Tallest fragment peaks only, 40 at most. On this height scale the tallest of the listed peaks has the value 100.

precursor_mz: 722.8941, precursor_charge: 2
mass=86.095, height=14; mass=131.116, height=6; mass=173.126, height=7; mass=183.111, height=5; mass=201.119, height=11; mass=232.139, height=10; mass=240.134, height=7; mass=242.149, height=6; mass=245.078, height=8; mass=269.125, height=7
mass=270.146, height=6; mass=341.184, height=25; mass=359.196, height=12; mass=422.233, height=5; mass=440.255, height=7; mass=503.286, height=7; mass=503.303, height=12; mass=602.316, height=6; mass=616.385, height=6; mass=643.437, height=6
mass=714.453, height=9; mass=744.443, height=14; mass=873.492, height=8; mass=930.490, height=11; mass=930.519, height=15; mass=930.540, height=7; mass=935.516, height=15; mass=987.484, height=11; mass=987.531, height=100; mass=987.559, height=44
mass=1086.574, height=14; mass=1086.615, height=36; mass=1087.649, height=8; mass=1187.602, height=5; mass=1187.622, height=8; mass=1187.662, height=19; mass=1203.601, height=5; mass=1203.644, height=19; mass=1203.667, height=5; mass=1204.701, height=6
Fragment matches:
  86.10 imm. L/I
  232.14 y2
  240.13 b3-H2O
  242.15 int(QI)
  341.18 b4-H2O
  359.20 b4
  440.26 b5-H2O
  503.29 y5
  616.39 y6
  744.44 y7
  873.49 y8
  930.49 y9
  987.53 y10
  1086.57 y11
  1187.62 y12
Peptide candidates:
  ASVTVGGEQISAIGR (very high, 99%)
Molecular formula: C60H105N19O22
Mass error: +3.8 ppm
Explained intensity: 47%
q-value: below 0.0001
Protein: D-aminoacyl-tRNA deacylase 1 (DTD1, Q8TEA8)
Neutral mass: 1443.774 Da

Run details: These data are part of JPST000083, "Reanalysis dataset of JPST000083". Taxon: Homo sapiens. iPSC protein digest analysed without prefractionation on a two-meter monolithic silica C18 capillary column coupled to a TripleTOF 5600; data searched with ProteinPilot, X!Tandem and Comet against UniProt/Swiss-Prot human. The sample: strain: 414C2 induced pluripotent stem cell line; material: cells. Proteins were cut into peptides with trypsin. The instrument in this experiment was TripleTOF 5600.